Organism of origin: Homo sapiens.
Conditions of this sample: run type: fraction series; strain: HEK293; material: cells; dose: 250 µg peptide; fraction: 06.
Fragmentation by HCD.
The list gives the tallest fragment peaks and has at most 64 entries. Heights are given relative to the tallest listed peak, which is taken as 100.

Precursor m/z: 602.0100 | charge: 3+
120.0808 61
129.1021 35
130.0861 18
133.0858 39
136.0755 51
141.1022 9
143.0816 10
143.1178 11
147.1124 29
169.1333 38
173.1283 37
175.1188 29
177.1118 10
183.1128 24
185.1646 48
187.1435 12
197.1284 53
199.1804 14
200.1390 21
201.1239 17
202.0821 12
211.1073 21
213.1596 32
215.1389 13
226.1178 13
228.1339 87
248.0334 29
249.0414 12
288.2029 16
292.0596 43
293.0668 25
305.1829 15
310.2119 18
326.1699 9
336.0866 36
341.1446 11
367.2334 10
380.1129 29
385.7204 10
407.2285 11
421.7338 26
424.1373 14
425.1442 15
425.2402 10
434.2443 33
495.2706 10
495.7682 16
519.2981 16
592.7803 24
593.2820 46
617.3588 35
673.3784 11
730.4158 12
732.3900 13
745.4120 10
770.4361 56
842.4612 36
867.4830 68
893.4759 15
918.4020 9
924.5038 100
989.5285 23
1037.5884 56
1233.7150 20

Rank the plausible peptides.
LNITEPVLGPPFTHLR (0.90)

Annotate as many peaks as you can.
immonium F 120.0808; y1 175.1188; a2 200.1390; b2-NH3 211.1073; b2 228.1339; y2 288.2029; internal PVL 310.2119; internal EPV 326.1699; internal PVLG 367.2334; y6(2+) 385.7204; b4-NH3 425.2402; y7(2+) 434.2443; y9(2+) 519.2981; y11(2+) 617.3588; y5 673.3784; y6 770.4361; y7 867.4830; y8 924.5038; y9 1037.5884; y11 1233.7150

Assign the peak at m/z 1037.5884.
The peak at m/z 1037.5884 is the ion y9, which here means the last 9 residues (LGPPFTHLR), charge 1+.